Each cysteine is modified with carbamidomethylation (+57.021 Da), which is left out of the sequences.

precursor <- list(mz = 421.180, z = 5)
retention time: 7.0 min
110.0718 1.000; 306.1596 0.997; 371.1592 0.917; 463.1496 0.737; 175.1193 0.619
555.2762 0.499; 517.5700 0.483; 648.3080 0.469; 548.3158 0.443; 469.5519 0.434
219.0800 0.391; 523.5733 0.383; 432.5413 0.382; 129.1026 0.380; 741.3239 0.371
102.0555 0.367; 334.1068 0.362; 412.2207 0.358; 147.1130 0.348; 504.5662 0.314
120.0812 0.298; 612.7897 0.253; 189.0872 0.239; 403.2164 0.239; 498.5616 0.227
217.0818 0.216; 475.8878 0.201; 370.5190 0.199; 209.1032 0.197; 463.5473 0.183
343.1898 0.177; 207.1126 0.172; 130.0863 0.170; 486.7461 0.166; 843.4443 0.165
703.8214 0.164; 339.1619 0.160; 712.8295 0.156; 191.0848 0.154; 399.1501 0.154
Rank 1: M(ox)ADEAGSEADHEGTHSTKRG
How sure: 0.99
PTMs: oxidation on M1
Theoretical neutral mass: 2100.8767 Da
Share of listed intensity explained: 52%
Cleavages seen: 13 of 19
Protein: Fibrinogen alpha chain (FGA, P02671)
Protein positions: 603-622
Taxon: Homo sapiens
Measured neutral mass: 2100.864 Da
Stretches of unproven order: M1-A2, G13-T14, S16-G20
Identified fragments: [(102.06, "imm. E"), (110.07, "imm. H"), (189.09, "int ST"), (191.08, "a2"), (217.08, "int SE"), (219.08, "b2"), (334.11, "b3"), (343.19, "y6++"), (370.52, "y10+++"), (399.15, "b4-CH4SO"), (432.54, "y12+++"), (463.15, "b4"), (486.75, "y9++"), (504.57, "y14+++"), (523.57, "y15+++"), (548.32, "y5"), (555.28, "y10++"), (612.79, "y11++"), (648.31, "y12++"), (703.82, "y13-H2O++"), (712.83, "y13++"), (843.44, "y8")]

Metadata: Species sampled: Homo sapiens. Experimental condition: material: blood plasma; clinical group: obesity; extract: undepleted plasma digest. Fragment ions were generated by HCD.